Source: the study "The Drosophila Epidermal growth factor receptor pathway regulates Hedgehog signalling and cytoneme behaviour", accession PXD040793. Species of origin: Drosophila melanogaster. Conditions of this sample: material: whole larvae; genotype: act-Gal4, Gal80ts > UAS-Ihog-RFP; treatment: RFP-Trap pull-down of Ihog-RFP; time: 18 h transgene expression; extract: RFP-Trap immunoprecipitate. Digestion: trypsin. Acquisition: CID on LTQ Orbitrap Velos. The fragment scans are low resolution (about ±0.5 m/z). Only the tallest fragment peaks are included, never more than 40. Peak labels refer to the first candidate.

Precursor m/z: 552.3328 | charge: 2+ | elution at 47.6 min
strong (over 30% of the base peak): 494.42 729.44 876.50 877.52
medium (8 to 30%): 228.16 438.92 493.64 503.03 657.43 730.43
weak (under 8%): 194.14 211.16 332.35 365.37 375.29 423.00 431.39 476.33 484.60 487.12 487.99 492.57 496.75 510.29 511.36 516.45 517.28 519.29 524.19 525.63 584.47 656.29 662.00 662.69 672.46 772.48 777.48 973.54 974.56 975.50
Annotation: 211.16 (b2-NH3), 228.16 (b2), 332.35 (y3), 365.37 (y7 2+), 375.29 (b3), 431.39 (y4), 438.92 (y8 2+), 503.03 (y9 2+), 517.28 (a5), 656.29 (b6-NH3), 672.46 (y6), 729.44 (y7), 730.43 (y7 M+1), 772.48 (b7), 876.50 (y8), 877.52 (y8 M+1)
First choice: VQFGLQVGKK
Match confidence: 99%
Modifications: none
Formula: C51H86N14O13
Calculated monoisotopic mass: 1102.6499 Da
Mass error: +1.1 ppm
Bond coverage: 6 of 9
Measured neutral mass: 1102.651 Da
Residues the ladder does not order: L5-Q6, G8-K10